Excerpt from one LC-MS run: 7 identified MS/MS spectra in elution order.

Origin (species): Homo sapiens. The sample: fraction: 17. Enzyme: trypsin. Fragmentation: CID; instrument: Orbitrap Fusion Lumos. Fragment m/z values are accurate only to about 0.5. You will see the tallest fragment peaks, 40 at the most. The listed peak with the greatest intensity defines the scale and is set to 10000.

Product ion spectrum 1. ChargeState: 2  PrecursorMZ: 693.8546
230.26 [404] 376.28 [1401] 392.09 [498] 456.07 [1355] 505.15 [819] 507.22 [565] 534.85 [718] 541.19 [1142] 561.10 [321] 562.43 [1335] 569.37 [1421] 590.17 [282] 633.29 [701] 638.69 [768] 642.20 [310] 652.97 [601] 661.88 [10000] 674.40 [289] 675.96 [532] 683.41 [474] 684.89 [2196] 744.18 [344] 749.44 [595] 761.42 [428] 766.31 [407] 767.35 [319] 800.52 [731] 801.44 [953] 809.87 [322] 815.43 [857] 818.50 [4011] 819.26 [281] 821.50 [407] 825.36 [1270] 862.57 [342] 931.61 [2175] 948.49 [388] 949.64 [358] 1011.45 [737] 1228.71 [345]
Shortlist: {"[Acetyl]-M[Oxidation]EHIQGAWK[TMT6plex]": "98%"}
Error: -1.3 ppm | Cleavages seen: 6 of 8 | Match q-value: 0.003 | Species: Homo sapiens | Order taken from the database: M1-E2, Q5-G6
Assigned peaks:
376.28	y1
456.07	b3
534.85	y7++
541.19	a4
562.43	y2
569.37	b4
633.29	y3
684.89	p-H2O++
800.52	y5-H2O
801.44	y5-NH3
818.50	y5
825.36	b7
931.61	y6
1011.45	b8

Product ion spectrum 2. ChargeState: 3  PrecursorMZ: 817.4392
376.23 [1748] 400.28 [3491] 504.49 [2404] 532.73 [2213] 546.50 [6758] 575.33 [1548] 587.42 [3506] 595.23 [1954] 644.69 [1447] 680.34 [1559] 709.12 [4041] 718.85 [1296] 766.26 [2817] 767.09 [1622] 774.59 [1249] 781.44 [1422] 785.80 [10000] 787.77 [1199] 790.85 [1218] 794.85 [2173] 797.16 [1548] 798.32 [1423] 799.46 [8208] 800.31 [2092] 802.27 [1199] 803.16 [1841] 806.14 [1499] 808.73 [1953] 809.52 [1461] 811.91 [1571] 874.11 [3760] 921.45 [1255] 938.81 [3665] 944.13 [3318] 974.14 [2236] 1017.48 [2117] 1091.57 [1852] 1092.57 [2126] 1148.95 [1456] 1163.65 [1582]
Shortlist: {"[TMT6plex]-K[TMT6plex]PDYEPVENTDEAQK[TMT6plex]": "99%"}
Error: +0.5 ppm | Cleavages seen: 10 of 14 | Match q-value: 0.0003 | Species: Homo sapiens | Order taken from the database: P2-D3, Y4-E5, P6-V7, T10-D11
Assigned peaks:
376.23	y1
400.28	b3++
546.50	b5++
575.33	y3
587.42	b1
644.69	b7++
680.34	y10++
709.12	b8++
766.26	b9++
781.44	b3-H2O
799.46	b3
800.31	b3 isotope
874.11	b11++
938.81	b12++
974.14	b13++
1017.48	y7-NH3
1091.57	b5
1163.65	y8

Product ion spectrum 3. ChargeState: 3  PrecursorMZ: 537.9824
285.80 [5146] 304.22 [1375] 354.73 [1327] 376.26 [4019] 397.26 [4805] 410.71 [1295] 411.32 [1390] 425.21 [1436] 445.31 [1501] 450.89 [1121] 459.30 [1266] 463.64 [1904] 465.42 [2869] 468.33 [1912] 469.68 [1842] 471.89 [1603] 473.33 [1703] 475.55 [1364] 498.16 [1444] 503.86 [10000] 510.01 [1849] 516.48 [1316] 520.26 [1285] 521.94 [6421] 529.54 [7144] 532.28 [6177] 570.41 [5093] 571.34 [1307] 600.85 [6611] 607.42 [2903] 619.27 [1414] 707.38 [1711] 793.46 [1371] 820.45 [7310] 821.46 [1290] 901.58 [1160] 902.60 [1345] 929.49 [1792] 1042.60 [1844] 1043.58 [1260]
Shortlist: {"[TMT6plex]-EDVLQDLPPK[TMT6plex]": "99%"}
Error: -2.0 ppm | Cleavages seen: 6 of 9 | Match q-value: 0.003 | Species: Homo sapiens | Order taken from the database: E1-V3, Q5-D6
Assigned peaks:
285.80	y3++
376.26	y1
463.64	y6++
465.42	b6++
473.33	y2
520.26	y7++
521.94	b7++
532.28	p-H2O+++
570.41	y3
571.34	y3 isotope
929.49	b6
1042.60	b7
1043.58	b7 isotope

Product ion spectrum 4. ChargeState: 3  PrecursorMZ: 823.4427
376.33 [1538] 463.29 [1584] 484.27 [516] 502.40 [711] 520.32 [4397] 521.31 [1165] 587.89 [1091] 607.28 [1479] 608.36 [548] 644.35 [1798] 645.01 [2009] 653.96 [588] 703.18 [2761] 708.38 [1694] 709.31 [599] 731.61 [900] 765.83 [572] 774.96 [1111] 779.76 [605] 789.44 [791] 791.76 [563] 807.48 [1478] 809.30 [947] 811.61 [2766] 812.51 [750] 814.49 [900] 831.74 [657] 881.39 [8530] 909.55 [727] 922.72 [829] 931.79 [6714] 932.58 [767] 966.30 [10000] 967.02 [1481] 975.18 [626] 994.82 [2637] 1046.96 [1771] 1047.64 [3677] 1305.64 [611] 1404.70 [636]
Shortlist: {"[TMT6plex]-IAEDC[Carbamidomethyl]C[Carbamidomethyl]LTIVGSLVTSGSK[TMT6plex]": "90%"}
Error: -0.2 ppm | Cleavages seen: 10 of 18 | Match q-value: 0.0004 | Species: Homo sapiens | Order taken from the database: I1-I9
Assigned peaks:
376.33	y1
463.29	y2
502.40	y3-H2O
520.32	y3
521.31	y3 isotope
607.28	y4
608.36	y4 isotope
644.35	b9-H2O++
703.18	b10++
708.38	y5
709.31	y5 isotope
731.61	b11++
765.83	b12-H2O++
774.96	b12++
789.44	y6-H2O
807.48	y6
831.74	b13++
881.39	b14++
922.72	b15-H2O++
931.79	b15++
966.30	b16-H2O++
975.18	b16++
1046.96	b18++
1305.64	b9
1404.70	b10

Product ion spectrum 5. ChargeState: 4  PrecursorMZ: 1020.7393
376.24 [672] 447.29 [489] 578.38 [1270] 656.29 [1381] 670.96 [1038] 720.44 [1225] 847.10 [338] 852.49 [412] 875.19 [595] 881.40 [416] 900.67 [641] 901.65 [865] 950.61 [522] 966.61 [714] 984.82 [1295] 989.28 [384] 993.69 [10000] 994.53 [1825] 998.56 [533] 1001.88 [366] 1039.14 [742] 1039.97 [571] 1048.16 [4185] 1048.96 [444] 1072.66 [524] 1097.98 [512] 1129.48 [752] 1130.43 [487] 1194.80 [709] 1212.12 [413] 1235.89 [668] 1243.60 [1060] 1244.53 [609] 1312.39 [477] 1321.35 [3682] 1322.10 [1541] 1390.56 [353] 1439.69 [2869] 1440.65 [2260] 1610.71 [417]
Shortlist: {"[TMT6plex]-C[Carbamidomethyl]WSSDTYNPVPGVMDGVPSANNYQGGFGTTLMAK[TMT6plex]": "90%"}
Error: +0.3 ppm | Cleavages seen: 10 of 33 | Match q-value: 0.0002 | Species: Homo sapiens | Order taken from the database: C1-T6, P9-V10, P11-G16, P18-S19, A20-F27, G28-L31, M32-A33
Assigned peaks:
376.24	y1
578.38	y3
720.44	b10++
901.65	y15++
950.61	y7
966.61	b6
984.82	y17-H2O++
993.69	y17++
998.56	b16++
1039.14	b17-H2O++
1048.16	b17++
1129.48	b7
1130.43	b7 isotope
1243.60	b8
1244.53	b8 isotope
1321.35	y24++
1439.69	b10
1440.65	b10 isotope

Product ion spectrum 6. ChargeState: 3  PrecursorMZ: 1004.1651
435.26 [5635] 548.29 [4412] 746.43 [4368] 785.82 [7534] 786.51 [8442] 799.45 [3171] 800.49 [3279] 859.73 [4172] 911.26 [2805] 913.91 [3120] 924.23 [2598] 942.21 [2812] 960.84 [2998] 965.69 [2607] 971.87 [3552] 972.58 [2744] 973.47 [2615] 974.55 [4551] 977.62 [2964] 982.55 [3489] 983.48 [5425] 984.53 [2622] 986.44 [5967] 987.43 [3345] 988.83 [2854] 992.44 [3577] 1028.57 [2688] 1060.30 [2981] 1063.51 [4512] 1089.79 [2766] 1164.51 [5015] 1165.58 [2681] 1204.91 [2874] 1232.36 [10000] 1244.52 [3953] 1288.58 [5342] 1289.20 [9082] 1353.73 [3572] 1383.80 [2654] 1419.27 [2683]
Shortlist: {"[TMT6plex]-ELLTLTQGEENLFETGDDEVIEMR": "90%"}
Error: +1.4 ppm | Cleavages seen: 9 of 23 | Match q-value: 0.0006 | Species: Homo sapiens | Order taken from the database: E1-L5, T6-Q7, G8-L12, G16-D17, D18-V20, E22-R24
Assigned peaks:
435.26	y3
548.29	y4
785.82	b12++
799.45	b5
859.73	b13++
924.23	b14++
965.69	b15-H2O++
974.55	b15++
1028.57	b7
1060.30	b17++
1063.51	y9
1164.51	y10
1165.58	y10 isotope
1232.36	b20++
1288.58	b21++

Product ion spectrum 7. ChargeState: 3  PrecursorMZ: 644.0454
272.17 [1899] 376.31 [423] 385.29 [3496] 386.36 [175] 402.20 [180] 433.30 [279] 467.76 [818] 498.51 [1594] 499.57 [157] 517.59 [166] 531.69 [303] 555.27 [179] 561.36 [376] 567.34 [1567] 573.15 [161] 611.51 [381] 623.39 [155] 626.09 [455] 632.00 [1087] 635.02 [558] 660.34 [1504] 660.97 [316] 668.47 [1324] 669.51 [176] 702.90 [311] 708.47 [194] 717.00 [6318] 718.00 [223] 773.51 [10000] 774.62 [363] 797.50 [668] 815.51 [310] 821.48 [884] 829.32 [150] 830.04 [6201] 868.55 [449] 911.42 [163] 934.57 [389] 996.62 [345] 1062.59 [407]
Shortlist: {"[TMT6plex]-EVYSILQAEGILLPR": "99%"}
Error: +0.3 ppm | Cleavages seen: 9 of 14 | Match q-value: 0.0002 | Species: Homo sapiens | Order taken from the database: E1-I5, P14-R15
Assigned peaks:
272.17	y2
385.29	y3
386.36	y3 isotope
467.76	b6++
498.51	y4
499.57	y4 isotope
567.34	b8++
611.51	y5
632.00	b9++
660.34	b10++
668.47	y6
669.51	y6 isotope
717.00	b11++
773.51	b12++
797.50	y7
821.48	b5
830.04	b13++
868.55	y8
934.57	b6
996.62	y9
1062.59	b7